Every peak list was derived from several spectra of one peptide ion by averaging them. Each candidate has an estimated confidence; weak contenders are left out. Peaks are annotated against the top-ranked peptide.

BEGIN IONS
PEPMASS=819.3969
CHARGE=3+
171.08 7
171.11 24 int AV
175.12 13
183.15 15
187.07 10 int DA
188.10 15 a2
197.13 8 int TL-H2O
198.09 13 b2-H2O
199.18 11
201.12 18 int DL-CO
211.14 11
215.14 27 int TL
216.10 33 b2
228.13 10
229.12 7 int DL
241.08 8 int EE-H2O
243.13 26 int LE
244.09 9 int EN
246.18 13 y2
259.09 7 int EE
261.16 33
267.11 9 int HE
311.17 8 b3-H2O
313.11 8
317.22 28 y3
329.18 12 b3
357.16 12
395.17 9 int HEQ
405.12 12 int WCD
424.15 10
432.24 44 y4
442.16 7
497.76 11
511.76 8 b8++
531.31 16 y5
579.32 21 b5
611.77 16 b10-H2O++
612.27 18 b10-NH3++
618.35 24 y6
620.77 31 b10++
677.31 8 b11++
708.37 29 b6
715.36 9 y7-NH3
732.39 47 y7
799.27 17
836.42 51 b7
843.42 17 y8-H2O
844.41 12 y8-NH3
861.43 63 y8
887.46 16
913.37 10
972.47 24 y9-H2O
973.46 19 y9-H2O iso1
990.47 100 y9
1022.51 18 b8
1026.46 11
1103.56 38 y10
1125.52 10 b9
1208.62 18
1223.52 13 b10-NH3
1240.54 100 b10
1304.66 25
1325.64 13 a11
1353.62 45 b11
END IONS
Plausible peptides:
1) NTLLHEQWCDLLEENSVDAVK (confidence 99%)
Modified residues: none | Calculated monoisotopic mass: 2455.1689 Da | Intensity explained: 82% | Cleavages seen: 17 of 20 | Order not shown by the fragments: N1-T2, L4-H5, V20-K21

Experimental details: The sample derives from Escherichia coli. The method of fragmentation was HCD.